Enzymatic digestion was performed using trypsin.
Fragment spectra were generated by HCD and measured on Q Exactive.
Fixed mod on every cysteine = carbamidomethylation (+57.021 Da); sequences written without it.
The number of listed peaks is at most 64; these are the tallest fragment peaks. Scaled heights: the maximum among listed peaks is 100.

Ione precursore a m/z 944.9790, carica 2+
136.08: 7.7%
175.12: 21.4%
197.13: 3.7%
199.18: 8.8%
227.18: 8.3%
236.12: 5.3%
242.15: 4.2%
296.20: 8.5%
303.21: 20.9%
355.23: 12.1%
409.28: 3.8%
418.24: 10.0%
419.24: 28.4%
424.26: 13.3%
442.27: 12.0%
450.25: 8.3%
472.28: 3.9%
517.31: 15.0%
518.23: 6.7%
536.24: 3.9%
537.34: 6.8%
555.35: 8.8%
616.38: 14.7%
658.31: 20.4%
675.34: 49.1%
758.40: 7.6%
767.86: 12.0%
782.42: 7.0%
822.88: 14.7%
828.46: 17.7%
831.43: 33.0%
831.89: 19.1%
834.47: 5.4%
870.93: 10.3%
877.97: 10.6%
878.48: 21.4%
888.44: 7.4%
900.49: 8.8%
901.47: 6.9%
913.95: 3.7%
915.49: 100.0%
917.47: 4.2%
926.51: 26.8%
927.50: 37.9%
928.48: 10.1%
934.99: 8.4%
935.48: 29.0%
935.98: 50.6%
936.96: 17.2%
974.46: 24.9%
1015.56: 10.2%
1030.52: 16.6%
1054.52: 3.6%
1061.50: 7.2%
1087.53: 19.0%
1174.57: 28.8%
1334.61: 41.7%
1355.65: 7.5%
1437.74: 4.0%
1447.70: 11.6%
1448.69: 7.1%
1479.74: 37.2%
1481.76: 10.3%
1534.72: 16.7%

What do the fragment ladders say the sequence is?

With m/z 944.9790 and charge 2+, the precursor has a neutral mass of 1887.943 Da.

Reading the y ions from the C-terminus, with water plus a proton (19.018) as the start:
y2 303.21: +284.19 = a gap that could be K + R
y3 418.24: +115.03 = D
y4 517.31: +99.07 = V
y5 616.38: +99.07 = V
y7 828.46: +212.08 = a gap that could be D + P
y8 915.49: +87.03 = S
y9 1030.52: +115.03 = a gap consistent with D
y10 1087.53: +57.01 = G
y11 1174.57: +87.04 = S
y12 1334.61: +160.04 = C(+57.02)
y13 1447.70: +113.09 = L/I
y14 1534.72: +87.02 = S
From the end of the y ladder to the whole peptide (MH+): 354.23 = a gap (residues unknown)

Stepping through the b ions from the N-terminus, beginning from a proton (1.007):
b2 227.18: +226.17 = a gap consistent with L/I + L/I
b3 355.23: +128.05 = Q
b4 442.27: +87.04 = S
b5 555.35: +113.08 = L/I
b 974.46: +419.11 = a gap (residues unknown)
b 1061.50: +87.04 = S

Partial sequence: {226.17}QSLCSG{115.03}S{212.08}VVD{284.19}. L is written for L/I.

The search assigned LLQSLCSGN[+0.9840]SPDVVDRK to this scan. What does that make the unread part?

- LL: calculated 226.168, observed 226.17
- N[+0.9840]: calculated 115.027, observed 115.03
- PD: calculated 212.080, observed 212.08
- RK: calculated 284.196, observed 284.19
The whole peptide comes to 1887.936 Da, against 1887.943 measured.

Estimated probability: 99%
Ions assigned:
| m/z | ion |
|---|---|
| 303.21 | y(2) |
| 418.24 | y(3) |
| 517.31 | y(4) |
| 616.38 | y(5) |
| 828.46 | y(7) |
| 915.49 | y(8) |
| 1030.52 | y(9) |
| 1087.53 | y(10) |
| 1174.57 | y(11) |
| 1334.61 | y(12) |
| 1447.70 | y(13) |
| 1534.72 | y(14) |
| 767.86 | y(14)^2+ |
| 831.89 | y(15)^2+ |
| 888.44 | y(16)^2+ |
| 227.18 | b(2) |
| 355.23 | b(3) |
| 442.27 | b(4) |
| 555.35 | b(5) |
| 974.46 | b(9) |
| 1061.50 | b(10) |
| 822.88 | y(15)-18^2+ |
| 424.26 | b(4)-18 |
| 537.34 | b(5)-18 |
| 199.18 | a(2) |
| 935.98 | p-18^2+ |
| 242.15 | int. LQ |